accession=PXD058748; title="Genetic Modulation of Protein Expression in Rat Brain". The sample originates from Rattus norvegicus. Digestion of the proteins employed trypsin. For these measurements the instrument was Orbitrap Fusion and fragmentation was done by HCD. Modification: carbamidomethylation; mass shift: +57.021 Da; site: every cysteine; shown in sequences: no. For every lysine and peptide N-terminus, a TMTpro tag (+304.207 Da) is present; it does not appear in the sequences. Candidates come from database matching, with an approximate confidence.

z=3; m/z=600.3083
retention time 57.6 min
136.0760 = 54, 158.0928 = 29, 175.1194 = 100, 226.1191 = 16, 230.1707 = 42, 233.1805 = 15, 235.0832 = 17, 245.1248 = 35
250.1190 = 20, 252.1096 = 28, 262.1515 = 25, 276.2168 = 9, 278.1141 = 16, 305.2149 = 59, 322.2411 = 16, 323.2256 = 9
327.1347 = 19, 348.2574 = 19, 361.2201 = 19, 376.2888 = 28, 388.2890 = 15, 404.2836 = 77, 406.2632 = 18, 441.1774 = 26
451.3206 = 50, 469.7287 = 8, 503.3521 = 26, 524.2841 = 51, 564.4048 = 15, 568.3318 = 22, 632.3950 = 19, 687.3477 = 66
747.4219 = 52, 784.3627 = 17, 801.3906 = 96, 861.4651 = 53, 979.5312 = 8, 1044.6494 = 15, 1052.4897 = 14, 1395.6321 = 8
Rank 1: VVEDNHNYYVSR, 99%
Modified residues: only the fixed ones; Calculated mass: 1797.8971 Da; Error: +3.3 ppm; Share of listed intensity explained: 77%; Backbone bonds with an ion: 11 of 11; Protein's organism: Rattus norvegicus
Interpreted peaks: 175.1194 y1 +R; 262.1515 y2 +S; 361.2201 y3 +V; 524.2841 y4 +Y; 687.3477 y5 +Y; 801.3906 y6 +N; 469.7287 y7^2 +H; 1052.4897 y8 +N; 1395.6321 y11 +VED; 404.2836 b1 +V; 503.3521 b2 +V; 632.3950 b3 +E; 747.4219 b4 +D; 861.4651 b5 +N; 158.0928 y1-NH3; 245.1248 y2-NH3; 784.3627 y6-NH3; 376.2888 a1; 250.1190 internal-NY-CO; 252.1096 internal-NH; 278.1141 internal-NY; 327.1347 internal-YY; 441.1774 internal-NYY; 136.0760 immonium Y; 305.2149 intact tag